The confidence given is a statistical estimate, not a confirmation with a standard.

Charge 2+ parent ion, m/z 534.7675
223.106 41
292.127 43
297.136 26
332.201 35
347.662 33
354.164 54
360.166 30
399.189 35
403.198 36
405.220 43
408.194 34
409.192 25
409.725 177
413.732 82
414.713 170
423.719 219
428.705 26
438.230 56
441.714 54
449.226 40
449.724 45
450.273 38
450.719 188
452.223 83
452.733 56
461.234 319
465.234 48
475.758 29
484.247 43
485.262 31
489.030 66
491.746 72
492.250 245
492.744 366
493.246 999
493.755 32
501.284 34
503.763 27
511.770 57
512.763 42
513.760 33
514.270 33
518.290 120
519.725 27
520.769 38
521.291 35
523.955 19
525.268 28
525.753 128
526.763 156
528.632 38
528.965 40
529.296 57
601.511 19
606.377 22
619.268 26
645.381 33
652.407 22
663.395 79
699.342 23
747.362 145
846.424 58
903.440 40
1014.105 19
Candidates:
1. [Gln->pyro-Glu]-QMYGRKVGF | confident
Modifications: cyclisation to pyroglutamate on the N-terminus
Theoretical neutral mass: 1067.5222 Da
Bond coverage: 7 of 8
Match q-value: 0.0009
From protein: WW domain-binding protein 11 (WBP11, Q9Y2W2)
Species: Homo sapiens
Residues the ladder does not order: Q1-M2
What each peak is: {"y_2 +GF": 223.106, "y_4 +KV": 450.273, "y_5 +R": 606.377, "y_6 +G": 663.395, "y_6 2+": 332.201, "y_7 2+ +Y": 413.732, "b_5": 619.268, "b_6 +K": 747.362, "b_7 +V": 846.424, "b_7 2+": 423.719, "b_8 +G": 903.440, "b_8 2+": 452.223, "y_7-NH3 2+": 405.220, "b_7-H2O 2+": 414.713}

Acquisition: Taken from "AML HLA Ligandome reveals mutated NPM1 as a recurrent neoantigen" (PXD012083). Derived from Homo sapiens. Sample details: material: peripheral blood mononuclear cells; clinical group: acute myeloid leukemia; extract: HLA-bound peptides (immunoprecipitation). The experiment did not involve protease digestion of the sample. The spectra were recorded with CID fragmentation.